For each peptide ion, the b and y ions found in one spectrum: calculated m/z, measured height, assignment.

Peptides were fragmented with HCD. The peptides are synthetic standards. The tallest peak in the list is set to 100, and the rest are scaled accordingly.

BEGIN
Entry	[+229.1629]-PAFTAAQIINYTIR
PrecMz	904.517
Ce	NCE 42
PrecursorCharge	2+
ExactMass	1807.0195
175.1190(95) [y1+]
288.2030(21) [y2+]
327.2230(10) [b1+]
389.2507(14) [y3+]
398.2601(92) [b2+]
545.3285(44) [b3+]
552.3140(19) [y4+]
646.3762(49) [b4+]
666.3569(12) [y5+]
717.4133(62) [b5+]
779.4410(12) [y6+]
788.4504(53) [b6+]
892.5251(9) [y7+]
916.5090(100) [b7+]
1020.5837(9) [y8+]
1029.5930(30) [b8+]
1091.6207(16) [y9+]
1142.6771(8) [b9+]
1162.6578(17) [y10+]
1263.7056(16) [y11+]
1410.7739(9) [y12+]
END

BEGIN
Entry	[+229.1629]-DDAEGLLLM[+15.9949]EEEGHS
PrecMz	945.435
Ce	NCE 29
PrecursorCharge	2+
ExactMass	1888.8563
243.1088(65) [y2+]
300.1302(47) [y3+]
345.1971(35) [b1+]
429.1729(27) [y4+]
460.2241(53) [b2+]
531.2612(10) [b3+]
558.2155(18) [y5+]
660.3038(32) [b4+]
687.2580(12) [y6+]
717.3253(28) [b5+]
830.4093(71) [b6+]
834.2934(10) [y7+]
892.9141(25) [b14++]
943.4934(100) [b7+]
947.3775(7) [y8+]
1056.5775(64) [b8+]
1203.6129(13) [b9+]
1332.6554(8) [b10+]
1461.6980(7) [b11+]
1590.7406(9) [b12+]
1647.7621(13) [b13+]
END

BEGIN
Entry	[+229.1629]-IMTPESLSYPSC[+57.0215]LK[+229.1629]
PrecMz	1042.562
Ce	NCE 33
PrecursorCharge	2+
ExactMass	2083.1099
343.2543(81) [b1+]
376.2757(52) [y1+]
474.2948(73) [b2+]
489.3598(16) [y2+]
575.3424(95) [b3+]
649.3904(12) [y3+]
736.4225(5) [y4+]
755.3947(2) [y11++]
801.4378(14) [b5+]
805.9185(1) [y12++]
833.4752(100) [y5+]
871.4387(1) [y13++]
888.4698(13) [b6+]
996.5386(19) [y6+]
1001.5539(12) [b7+]
1083.5706(19) [y7+]
1088.5859(15) [b8+]
1196.6547(6) [y8+]
1251.6493(11) [b9+]
1283.6866(6) [y9+]
1509.7821(17) [y11+]
1595.7646(1) [b12+]
1610.8297(4) [y12+]
1741.8702(4) [y13+]
END

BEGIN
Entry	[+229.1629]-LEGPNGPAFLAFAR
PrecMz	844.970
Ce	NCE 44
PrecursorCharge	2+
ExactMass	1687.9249
175.1190(87) [y1+]
246.1561(19) [y2+]
343.2543(100) [b1+]
393.2245(12) [y3+]
464.2616(23) [y4+]
472.2969(96) [b2+]
529.3184(49) [b3+]
577.3456(15) [y5+]
626.3711(4) [b4+]
724.4141(12) [y6+]
740.4140(34) [b5+]
795.4512(4) [y7+]
797.4355(72) [b6+]
892.5040(24) [y8+]
894.4882(5) [b7+]
949.5254(29) [y9+]
965.5254(46) [b8+]
1063.5684(7) [y10+]
1112.5938(21) [b9+]
1160.6211(19) [y11+]
1217.6426(65) [y12+]
1225.6779(5) [b10+]
1296.7150(5) [b11+]
1346.6852(25) [y13+]
1514.8204(8) [b13+]
END

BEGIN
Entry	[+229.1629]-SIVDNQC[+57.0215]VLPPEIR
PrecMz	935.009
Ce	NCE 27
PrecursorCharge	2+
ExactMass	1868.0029
175.1190(19) [y1+]
288.2030(44) [y2+]
317.2022(19) [b1+]
430.2863(26) [b2+]
514.2984(9) [y4+]
529.3547(21) [b3+]
611.3511(100) [y5+]
644.3817(68) [b4+]
724.4352(13) [y6+]
758.4246(6) [b5+]
823.5036(6) [y7+]
886.4832(9) [b6+]
983.5342(7) [y8+]
1046.5138(9) [b7+]
1111.5929(4) [y9+]
1145.5823(15) [b8+]
1225.6357(28) [y10+]
1258.6663(43) [b9+]
1340.6627(7) [y11+]
1439.7311(6) [y12+]
1552.8152(2) [y13+]
1581.8145(3) [b12+]
1694.8984(2) [b13+]
END

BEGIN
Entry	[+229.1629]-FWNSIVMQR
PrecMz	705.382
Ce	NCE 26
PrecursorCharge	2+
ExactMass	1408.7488
175.1190(87) [y1+]
377.2386(73) [b1+]
533.2864(13) [y4+]
563.3179(27) [b2+]
646.3705(16) [y5+]
677.3608(36) [b3+]
733.4025(11) [y6+]
764.3929(23) [b4+]
847.4454(41) [y7+]
877.4769(64) [b5+]
976.5453(99) [b6+]
1033.5248(100) [y8+]
1107.5858(37) [b7+]
1235.6444(54) [b8+]
END

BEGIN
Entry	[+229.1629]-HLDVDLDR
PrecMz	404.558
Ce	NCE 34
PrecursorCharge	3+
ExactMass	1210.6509
175.1190(37) [y1+]
184.1182(17) [b1++]
240.6602(4) [b2++]
290.1459(10) [y2+]
298.1737(73) [b3++]
367.2291(100) [b1+]
403.2299(40) [y3+]
405.2214(5) [b5++]
480.3132(9) [b2+]
518.2569(46) [y4+]
595.3401(34) [b3+]
617.3253(21) [y5+]
732.3522(19) [y6+]
809.4355(3) [b5+]
END

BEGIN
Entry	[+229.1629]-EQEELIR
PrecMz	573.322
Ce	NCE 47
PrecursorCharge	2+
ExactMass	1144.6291
175.1190(100) [y1+]
288.2030(8) [y2+]
359.2128(25) [b1+]
401.2871(17) [y3+]
487.2714(24) [b2+]
530.3297(11) [y4+]
616.3140(40) [b3+]
659.3723(3) [y5+]
745.3566(53) [b4+]
787.4308(6) [y6+]
858.4406(8) [b5+]
END

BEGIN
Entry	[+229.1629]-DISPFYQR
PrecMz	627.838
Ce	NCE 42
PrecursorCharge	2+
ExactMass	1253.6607
175.1190(77) [y1+]
303.1775(11) [y2+]
345.1971(100) [b1+]
458.2812(34) [b2+]
466.2408(7) [y3+]
545.3132(73) [b3+]
613.3093(3) [y4+]
642.3660(5) [b4+]
710.3621(14) [y5+]
789.4344(28) [b5+]
797.3940(9) [y6+]
910.4781(31) [y7+]
952.4977(3) [b6+]
END

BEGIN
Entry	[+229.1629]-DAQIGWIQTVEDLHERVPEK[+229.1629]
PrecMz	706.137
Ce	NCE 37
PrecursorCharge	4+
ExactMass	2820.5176
301.6892(2) [y3++]
345.1971(5) [b1+]
375.2189(2) [y7+++]
376.2757(14) [y1+]
412.9136(1) [y8+++]
416.2343(9) [b2+]
429.2740(6) [y5++]
451.2559(7) [y9+++]
493.7953(8) [y6++]
505.3183(2) [y2+]
527.2929(2) [y11+++]
544.2928(59) [b3+]
562.3247(13) [y7++]
602.3711(22) [y3+]
618.8668(43) [y8++]
657.3769(28) [b4+]
676.3802(16) [y9++]
701.4395(5) [y4+]
714.3984(100) [b5+]
740.9015(34) [y10++]
790.4357(25) [y11++]
840.9595(50) [y12++]
857.5406(4) [y5+]
900.4777(38) [b6+]
904.9888(34) [y13++]
961.5309(10) [y14++]
986.5832(2) [y6+]
1013.5618(9) [b7+]
1054.5706(1) [y15++]
1083.0813(1) [y16++]
1123.6421(1) [y7+]
1141.6204(1) [b8+]
END